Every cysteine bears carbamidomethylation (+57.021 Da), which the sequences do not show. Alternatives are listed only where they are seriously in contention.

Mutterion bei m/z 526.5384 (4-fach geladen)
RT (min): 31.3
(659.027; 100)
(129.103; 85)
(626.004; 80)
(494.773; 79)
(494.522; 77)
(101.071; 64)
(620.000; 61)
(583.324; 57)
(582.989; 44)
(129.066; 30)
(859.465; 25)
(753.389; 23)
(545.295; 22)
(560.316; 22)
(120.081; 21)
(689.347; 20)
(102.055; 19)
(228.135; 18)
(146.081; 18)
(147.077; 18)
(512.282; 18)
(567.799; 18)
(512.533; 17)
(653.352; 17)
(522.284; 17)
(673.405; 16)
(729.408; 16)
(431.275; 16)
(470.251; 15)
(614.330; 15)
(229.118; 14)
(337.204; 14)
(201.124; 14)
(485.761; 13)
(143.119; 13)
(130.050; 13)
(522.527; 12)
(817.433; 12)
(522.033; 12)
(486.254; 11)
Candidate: GAVELKKNEFQGELEKQR - very high
Elemental formula: C91H151N27O30
Calculated mass: 2102.1120 Da
Precursor mass error: +5.9 ppm
Share of listed intensity explained: 75%
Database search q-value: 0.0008
Protein: Golgi membrane protein 1 (GOLM1, Q8NBJ4)
Location: 61-78
Observed mass: 2102.124 Da
Order taken from the database: N8-E9, F10-Q11, G12-E13, K16-R18
Explained peaks: 431.28: y3, 560.32: y4, 673.41: y5, 337.20: y5^2, 859.47: y7, 567.80: y9^2, 689.35: y11^2, 753.39: y12^2, 817.43: y13^2, 545.30: y13^3, 582.99: y14^3, 626.00: y15^3, 659.03: y16^3, 494.52: y16^4, 512.28: y17^4, 129.07: b2, 228.14: b3, 614.33: b11-17^2, 101.07: a2, 522.03: precursor-18^4, 522.28: precursor-17^4, 201.12: VE-28 internal, 229.12: VE internal, 102.06: E immonium, 120.08: F immonium, 494.77: y16^4 13C, 512.53: y17^4 13C, 583.32: y14^3 13C

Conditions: The sample was prepared from Homo sapiens. Experimental condition: genotype: wild type. Digestion protocol: none (no protease). Acquisition was done on Orbitrap Exploris 480.